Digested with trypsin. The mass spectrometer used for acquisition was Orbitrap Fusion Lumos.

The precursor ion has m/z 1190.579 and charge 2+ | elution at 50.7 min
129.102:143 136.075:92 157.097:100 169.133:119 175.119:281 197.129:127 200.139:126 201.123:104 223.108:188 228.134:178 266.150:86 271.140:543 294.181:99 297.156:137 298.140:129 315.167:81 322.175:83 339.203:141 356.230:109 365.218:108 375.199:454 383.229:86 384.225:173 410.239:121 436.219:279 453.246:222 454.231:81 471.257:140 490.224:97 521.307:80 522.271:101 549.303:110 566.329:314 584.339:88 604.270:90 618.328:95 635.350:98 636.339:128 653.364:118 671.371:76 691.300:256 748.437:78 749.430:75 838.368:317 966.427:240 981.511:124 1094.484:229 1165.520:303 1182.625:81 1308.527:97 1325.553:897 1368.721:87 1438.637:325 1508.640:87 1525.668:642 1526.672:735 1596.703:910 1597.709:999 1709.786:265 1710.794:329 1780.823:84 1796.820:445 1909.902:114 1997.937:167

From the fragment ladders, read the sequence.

For precursor m/z 1190.579 and charge 2+: neutral mass 2379.143 Da.

y ions, from the C-terminus, starting at water plus a proton (19.018):
y1 175.119: +156.101 = R
y3 375.199: +200.080 = possibly A + E (order not shown)
y4 490.224: +115.025 = D
y5 604.270: +114.046 = N
y6 691.300: +87.030 = S
y7 838.368: +147.068 = F
y8 966.427: +128.059 = Q
y9 1094.484: +128.057 = Q
y10 1165.520: +71.036 = A
y11 1325.553: +160.033 = C(+57.02)
y12 1438.637: +113.084 = L/I
y13 1525.668: +87.031 = S
y14 1596.703: +71.035 = A
y15 1709.786: +113.083 = L/I
y16 1796.820: +87.034 = S
y17 1909.902: +113.082 = L/I
End of the y ladder to MH+: 470.25 = a gap (residues unknown)

With a proton (1.007) as the starting point, the b ladder from the N-terminus reads:
b ion 157.097: +156.090 = possibly R, or G + V (order not shown)
b ion 271.140: +114.043 = N
b ion 384.225: +113.085 = L/I
b ion 471.257: +87.032 = S
b ion 584.339: +113.082 = L/I
b ion 671.371: +87.032 = S

These steps get as far as [gap 156.090]NLSLSLASLC(cam)AQQFSND[gap 200.080]R, leaving the gaps open. Each L may be isoleucine.

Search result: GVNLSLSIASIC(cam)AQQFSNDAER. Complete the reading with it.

- GV: calculated 156.090, observed 156.090
- AE: calculated 200.080, observed 200.080
Total: 2379.149 Da calculated, 2379.143 Da from the precursor.

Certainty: 99%
Fragment assignments:
129.102,a2+
157.097,b2+
175.119,y1+
200.139,int. NL-CO
201.123,int. LS
228.134,int. NL
271.140,b3+
297.156,int. NLS-H2O
315.167,int. NLS
356.230,a4+
375.199,y3+
384.225,b4+
453.246,b5-H2O+
454.231,b5-NH3+
471.257,b5+
490.224,y4+
566.329,b6-H2O+
584.339,b6+
604.270,y5+
653.364,b7-H2O+
671.371,b7+
691.300,y6+
838.368,y7+
966.427,y8+
1094.484,y9+
1165.520,y10+
1308.527,y11-NH3+
1325.553,y11+
1438.637,y12+
1508.640,y13-NH3+
1525.668,y13+
1526.672,y13+ isotope
1596.703,y14+
1597.709,y14+ isotope
1709.786,y15+
1710.794,y15+ isotope
1796.820,y16+
1909.902,y17+